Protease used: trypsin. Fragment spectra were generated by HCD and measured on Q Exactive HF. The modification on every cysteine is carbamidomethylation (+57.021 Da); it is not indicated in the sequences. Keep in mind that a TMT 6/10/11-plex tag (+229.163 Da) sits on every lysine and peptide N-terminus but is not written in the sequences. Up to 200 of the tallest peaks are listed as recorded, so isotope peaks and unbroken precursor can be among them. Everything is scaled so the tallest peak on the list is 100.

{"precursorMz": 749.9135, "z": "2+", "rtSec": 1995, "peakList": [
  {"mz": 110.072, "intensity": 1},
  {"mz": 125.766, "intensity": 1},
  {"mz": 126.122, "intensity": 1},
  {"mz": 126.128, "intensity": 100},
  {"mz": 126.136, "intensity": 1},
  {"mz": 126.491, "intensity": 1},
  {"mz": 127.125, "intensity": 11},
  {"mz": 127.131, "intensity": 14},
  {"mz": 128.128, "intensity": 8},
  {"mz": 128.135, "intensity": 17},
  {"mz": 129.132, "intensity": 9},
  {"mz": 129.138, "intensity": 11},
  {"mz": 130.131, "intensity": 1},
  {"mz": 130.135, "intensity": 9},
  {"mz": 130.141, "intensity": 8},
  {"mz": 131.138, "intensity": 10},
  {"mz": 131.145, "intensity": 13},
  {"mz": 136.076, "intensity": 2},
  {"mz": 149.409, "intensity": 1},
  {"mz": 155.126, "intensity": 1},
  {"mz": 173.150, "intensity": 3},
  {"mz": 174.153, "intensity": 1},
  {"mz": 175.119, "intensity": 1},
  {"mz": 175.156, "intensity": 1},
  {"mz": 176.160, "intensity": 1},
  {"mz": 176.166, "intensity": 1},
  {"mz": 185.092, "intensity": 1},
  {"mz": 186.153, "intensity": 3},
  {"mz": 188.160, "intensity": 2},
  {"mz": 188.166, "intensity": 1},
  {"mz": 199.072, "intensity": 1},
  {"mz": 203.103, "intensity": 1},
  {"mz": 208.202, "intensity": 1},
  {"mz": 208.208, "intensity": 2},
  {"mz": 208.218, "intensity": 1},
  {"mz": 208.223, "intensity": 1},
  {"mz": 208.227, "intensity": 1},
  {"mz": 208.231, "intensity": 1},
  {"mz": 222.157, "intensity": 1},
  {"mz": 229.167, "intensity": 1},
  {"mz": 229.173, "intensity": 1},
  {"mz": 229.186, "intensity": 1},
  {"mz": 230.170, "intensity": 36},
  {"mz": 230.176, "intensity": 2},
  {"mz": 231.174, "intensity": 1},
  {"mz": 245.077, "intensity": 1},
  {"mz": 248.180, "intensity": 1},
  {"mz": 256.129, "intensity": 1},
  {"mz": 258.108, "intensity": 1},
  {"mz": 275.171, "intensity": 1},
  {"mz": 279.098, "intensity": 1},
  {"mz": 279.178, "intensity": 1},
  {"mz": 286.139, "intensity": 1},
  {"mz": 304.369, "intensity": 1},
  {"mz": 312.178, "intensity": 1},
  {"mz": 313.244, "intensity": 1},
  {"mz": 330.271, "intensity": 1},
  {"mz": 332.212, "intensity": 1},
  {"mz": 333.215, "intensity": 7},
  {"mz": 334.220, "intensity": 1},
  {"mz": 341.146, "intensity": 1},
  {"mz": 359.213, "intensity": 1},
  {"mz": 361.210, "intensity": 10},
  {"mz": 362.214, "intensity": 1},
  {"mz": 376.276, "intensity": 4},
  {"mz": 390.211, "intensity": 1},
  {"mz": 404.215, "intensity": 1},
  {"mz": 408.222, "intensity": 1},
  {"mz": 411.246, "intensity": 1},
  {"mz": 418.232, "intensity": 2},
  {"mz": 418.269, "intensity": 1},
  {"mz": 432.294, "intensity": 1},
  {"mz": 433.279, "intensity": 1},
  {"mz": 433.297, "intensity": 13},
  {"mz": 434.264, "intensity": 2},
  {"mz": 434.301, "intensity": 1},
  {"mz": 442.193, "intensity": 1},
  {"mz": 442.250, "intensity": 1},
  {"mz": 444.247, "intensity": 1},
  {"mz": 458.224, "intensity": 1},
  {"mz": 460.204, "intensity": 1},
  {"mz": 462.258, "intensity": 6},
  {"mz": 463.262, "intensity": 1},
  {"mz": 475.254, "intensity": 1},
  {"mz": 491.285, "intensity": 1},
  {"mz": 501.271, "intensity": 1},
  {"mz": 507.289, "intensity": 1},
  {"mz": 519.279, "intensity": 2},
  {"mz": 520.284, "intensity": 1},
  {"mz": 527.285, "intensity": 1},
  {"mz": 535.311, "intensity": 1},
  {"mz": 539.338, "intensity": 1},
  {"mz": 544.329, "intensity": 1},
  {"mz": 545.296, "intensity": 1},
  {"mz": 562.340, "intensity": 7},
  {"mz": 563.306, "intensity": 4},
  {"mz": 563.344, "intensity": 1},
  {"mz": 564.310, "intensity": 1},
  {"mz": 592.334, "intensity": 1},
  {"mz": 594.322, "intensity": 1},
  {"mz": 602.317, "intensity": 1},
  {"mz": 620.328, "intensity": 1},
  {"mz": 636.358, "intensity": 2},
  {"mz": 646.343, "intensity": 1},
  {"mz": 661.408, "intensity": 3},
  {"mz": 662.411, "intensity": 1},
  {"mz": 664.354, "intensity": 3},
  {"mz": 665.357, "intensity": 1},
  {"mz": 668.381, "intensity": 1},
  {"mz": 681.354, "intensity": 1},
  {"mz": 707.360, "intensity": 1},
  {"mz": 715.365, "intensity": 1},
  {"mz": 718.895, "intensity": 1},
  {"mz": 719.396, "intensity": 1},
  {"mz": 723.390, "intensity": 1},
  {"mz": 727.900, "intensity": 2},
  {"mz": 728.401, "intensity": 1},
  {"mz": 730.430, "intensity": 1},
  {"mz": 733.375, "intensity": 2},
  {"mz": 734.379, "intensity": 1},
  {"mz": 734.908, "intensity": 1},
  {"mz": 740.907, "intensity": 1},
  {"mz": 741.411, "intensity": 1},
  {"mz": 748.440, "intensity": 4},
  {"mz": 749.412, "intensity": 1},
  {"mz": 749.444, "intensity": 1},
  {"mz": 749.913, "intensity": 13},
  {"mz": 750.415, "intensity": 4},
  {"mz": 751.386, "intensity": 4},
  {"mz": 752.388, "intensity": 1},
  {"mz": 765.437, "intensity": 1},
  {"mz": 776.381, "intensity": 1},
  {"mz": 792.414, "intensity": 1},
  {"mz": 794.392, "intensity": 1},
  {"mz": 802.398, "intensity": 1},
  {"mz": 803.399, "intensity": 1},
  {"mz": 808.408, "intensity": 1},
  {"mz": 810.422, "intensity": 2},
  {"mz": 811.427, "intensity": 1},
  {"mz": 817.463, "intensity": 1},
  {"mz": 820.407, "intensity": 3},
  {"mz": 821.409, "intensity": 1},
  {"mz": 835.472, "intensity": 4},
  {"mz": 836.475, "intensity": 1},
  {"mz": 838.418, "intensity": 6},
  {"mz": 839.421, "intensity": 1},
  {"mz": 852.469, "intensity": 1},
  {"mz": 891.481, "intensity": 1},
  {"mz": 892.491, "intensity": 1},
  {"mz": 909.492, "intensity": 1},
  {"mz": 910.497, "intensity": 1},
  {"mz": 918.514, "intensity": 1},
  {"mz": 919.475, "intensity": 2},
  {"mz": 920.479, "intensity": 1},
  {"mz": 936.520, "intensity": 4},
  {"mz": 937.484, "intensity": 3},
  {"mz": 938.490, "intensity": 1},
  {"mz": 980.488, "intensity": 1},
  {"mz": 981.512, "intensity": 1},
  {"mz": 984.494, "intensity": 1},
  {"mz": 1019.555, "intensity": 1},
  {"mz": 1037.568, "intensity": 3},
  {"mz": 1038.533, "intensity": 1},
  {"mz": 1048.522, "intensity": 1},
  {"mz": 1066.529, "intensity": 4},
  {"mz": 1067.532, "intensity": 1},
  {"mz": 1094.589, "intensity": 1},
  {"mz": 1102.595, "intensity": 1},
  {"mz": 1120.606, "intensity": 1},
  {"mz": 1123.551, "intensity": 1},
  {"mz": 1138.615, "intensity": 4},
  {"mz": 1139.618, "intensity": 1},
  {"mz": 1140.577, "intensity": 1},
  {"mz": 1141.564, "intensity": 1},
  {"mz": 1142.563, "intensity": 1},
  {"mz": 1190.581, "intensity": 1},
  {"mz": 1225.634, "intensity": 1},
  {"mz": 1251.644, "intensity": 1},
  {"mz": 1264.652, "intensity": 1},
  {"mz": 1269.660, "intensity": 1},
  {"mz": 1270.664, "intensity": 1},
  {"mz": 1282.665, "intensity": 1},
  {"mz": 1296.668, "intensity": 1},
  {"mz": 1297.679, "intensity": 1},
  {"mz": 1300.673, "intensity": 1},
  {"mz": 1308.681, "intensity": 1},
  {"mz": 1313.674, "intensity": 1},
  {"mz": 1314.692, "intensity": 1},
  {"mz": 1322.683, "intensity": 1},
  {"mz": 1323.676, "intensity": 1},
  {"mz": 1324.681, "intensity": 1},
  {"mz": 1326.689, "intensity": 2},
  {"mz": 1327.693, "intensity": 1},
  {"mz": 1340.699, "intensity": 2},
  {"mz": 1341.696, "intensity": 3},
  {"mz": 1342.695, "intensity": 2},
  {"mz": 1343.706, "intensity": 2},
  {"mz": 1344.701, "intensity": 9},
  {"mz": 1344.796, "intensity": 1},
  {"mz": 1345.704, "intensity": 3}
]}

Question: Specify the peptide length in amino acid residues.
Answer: Residues: 10.

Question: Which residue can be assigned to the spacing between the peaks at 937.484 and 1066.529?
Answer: With a residue mass of 129.043, glutamate (E) matches the gap of 129.045.

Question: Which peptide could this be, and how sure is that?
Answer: MTTTSSVEGK (near certain)

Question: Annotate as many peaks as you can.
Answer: 126.122 [reporter] | 126.128 [reporter] | 126.136 [reporter] | 127.125 [reporter] | 127.131 [reporter] | 128.128 [reporter] | 128.135 [reporter] | 129.132 [reporter] | 129.138 [reporter] | 130.131 [reporter] | 130.135 [reporter] | 130.141 [reporter] | 131.138 [reporter] | 131.145 [reporter] | 185.092 [TT-H2O internal] | 203.103 [TT internal] | 230.170 [tag ion] | 231.174 [tag ion iso1] | 286.139 [VEG internal] | 333.215 [a1] | 334.220 [a1 iso1] | 361.210 [b1] | 362.214 [b1 iso1] | 376.276 [y1] | 433.297 [y2] | 434.264 [a2] | 434.301 [y2 iso1] | 444.247 [b2-H2O] | 462.258 [b2] | 463.262 [b2 iso1] | 535.311 [a3] | 544.329 [y3-H2O] | 545.296 [b3-H2O] | 562.340 [y3] | 563.306 [b3] | 563.344 [y3 iso1] | 564.310 [b3 iso1] | 636.358 [a4] | 646.343 [b4-H2O] | 661.408 [y4] | 662.411 [y4 iso1] | 664.354 [b4] | 665.357 [b4 iso1] | 730.430 [y5-H2O] | 733.375 [b5-H2O] | 734.379 [b5-H2O iso1] | 740.907 [prec-H2O(2+)] | 741.411 [prec-H2O(2+) iso1] | 749.913 [prec(2+)] | 750.415 [prec(2+) iso1] | 810.422 [a6] | 811.427 [a6 iso1] | 817.463 [y6-H2O] | 820.407 [b6-H2O] | 821.409 [b6-H2O iso1] | 835.472 [y6] | 836.475 [y6 iso1] | 838.418 [b6] | 839.421 [b6 iso1] | 909.492 [a7] | 910.497 [a7 iso1] | 918.514 [y7-H2O] | 919.475 [b7-H2O] | 920.479 [b7-H2O iso1] | 936.520 [y7] | 937.484 [b7] | 938.490 [b7 iso1] | 1019.555 [y8-H2O] | 1037.568 [y8] | 1038.533 [a8] | 1048.522 [b8-H2O] | 1066.529 [b8] | 1067.532 [b8 iso1] | 1120.606 [y9-H2O] | 1123.551 [b9] | 1138.615 [y9] | 1139.618 [y9 iso1]

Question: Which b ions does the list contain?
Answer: b1, b2, b3, b4, b6, b7, b8 and b9.

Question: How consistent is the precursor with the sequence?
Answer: Theoretical m/z 749.9130; mass error +0.7 ppm.